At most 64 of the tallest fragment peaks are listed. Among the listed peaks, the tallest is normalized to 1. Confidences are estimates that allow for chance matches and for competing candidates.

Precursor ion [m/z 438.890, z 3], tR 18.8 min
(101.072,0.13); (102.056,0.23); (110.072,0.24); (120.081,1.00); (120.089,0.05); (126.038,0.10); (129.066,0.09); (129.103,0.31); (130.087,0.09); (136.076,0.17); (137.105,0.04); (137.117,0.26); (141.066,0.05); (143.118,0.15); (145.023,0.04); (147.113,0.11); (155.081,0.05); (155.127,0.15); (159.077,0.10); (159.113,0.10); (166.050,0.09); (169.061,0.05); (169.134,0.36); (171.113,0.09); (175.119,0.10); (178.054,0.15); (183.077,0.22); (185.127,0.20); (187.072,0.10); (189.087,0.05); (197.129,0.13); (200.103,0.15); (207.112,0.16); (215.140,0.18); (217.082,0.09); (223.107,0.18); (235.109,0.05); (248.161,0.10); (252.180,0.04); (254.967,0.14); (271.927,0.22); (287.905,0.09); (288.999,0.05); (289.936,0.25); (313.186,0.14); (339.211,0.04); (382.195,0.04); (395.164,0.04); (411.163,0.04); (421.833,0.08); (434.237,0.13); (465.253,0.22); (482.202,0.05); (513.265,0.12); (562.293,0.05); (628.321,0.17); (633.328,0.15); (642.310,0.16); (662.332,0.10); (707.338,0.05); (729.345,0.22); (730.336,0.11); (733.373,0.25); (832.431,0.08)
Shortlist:
#1 AQGEPVAGHESPK[Label:13C(6)15N(2)], 0.99
Chemical formula: C49[13C]6H87N15[15N]2O20; Theoretical neutral mass: 1313.6455 Da; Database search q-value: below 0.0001; Measured neutral mass: 1313.648 Da; Order not shown by the fragments: A1-Q2, G3-E4, G8-E10
Interpreted peaks: 137.117 y1-H2O; 733.373 y7; 110.072 H immonium; 102.056 E immonium; 183.077 b2-NH3; 465.253 y9++; 155.127 y1; 200.103 b2; 101.072 Q immonium; 662.332 y6; 832.431 y8; 252.180 y2; 339.211 y3

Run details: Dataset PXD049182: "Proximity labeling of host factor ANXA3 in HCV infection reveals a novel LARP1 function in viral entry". The sample: organism: Homo sapiens; hepatitis C virus; strain: Huh7.5; material: cell lysate streptavidin pull-down; extract: biotinylated proteins, streptavidin enrichment, in-gel trypsin digest. Cleavage enzyme: trypsin. Recorded with HCD fragmentation (instrument: Q Exactive).